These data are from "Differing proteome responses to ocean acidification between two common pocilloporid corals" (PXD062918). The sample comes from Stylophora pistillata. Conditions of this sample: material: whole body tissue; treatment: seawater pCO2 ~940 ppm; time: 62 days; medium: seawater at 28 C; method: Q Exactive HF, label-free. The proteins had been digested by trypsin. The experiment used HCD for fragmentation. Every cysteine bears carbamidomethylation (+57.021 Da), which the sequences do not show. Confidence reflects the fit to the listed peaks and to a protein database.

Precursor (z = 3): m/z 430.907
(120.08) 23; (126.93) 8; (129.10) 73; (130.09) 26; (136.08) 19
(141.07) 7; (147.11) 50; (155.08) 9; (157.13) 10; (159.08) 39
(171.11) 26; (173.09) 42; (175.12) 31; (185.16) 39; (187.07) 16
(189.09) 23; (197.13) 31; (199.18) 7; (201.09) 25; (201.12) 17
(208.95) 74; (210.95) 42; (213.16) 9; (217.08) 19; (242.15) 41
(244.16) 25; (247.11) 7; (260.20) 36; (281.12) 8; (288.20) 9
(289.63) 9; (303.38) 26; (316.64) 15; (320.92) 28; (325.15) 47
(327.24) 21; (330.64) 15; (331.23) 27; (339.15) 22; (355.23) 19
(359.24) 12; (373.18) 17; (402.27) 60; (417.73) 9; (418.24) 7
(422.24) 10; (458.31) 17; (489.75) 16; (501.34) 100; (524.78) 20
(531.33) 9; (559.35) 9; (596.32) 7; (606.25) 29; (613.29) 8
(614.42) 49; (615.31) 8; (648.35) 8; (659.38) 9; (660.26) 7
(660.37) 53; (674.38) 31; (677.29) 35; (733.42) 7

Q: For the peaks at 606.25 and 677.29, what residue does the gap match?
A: Observed difference: 71.04. Matching residue: alanine (A). Residue mass: 71.04.

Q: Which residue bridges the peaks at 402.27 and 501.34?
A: The interval measures 99.07 and matches valine (V), residue mass 99.07.

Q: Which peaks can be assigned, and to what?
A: y1-18 (129.10), y1-17 (130.09), y1 (147.11), b3^2+ (173.09), a2 (189.09), b2 (217.08), int VAA (242.15), y2 (260.20), b6-17^2+ (330.64), y3 (331.23), b6^2+ (339.15), int ALVA (355.23), y4 (402.27), y5 (501.34), b5 (606.25), b6-64 (613.29), y6 (614.42), b6-17 (660.26), b6 (677.29)

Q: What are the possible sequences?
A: SEKM[+15.9949]NALVAAIK, secure

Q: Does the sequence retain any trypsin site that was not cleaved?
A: The enzyme failed to cut after K3, giving a count of 1.

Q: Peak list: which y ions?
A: y1, y2, y3, y4, y5 and y6.

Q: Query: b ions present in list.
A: b2, b3, b5 and b6.

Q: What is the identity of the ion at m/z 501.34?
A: Identity of m/z 501.34: y5 - the last 5 residues (VAAIK), charge 1+.